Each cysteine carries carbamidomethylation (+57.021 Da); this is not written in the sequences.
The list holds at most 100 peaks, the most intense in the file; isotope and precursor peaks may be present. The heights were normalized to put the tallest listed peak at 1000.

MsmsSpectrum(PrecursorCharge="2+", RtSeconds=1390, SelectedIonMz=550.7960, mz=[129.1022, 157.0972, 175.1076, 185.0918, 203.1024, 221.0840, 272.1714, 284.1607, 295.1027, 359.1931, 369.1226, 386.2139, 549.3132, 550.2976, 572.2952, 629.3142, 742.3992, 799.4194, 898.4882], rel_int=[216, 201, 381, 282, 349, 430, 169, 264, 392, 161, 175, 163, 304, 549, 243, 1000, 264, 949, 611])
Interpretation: TTVGLGWNPR
Probability: 99%
Modified residues: none
Chemical formula: C49H77N15O14
Calculated mass: 1099.5774 Da
Error: +0.0 ppm
Precursor neutral mass: 1099.577 Da
Peak identities:
- internal-VG-CO, 129.10
- internal-VG, 157.10
- a2, 175.11
- b2-H2O, 185.09
- b2, 203.10
- y2, 272.17
- b3-H2O, 284.16
- b4, 359.19
- y3, 386.21
- y4, 572.30
- y5, 629.31
- y6, 742.40
- y7, 799.42
- y8, 898.49

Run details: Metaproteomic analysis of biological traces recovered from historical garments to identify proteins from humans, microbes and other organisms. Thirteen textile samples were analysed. The sample: material: biological traces on historical clothing; extract: SDS-PAGE single band, trypsin digest. Proteolysis: trypsin. Instrument used: Orbitrap Astral.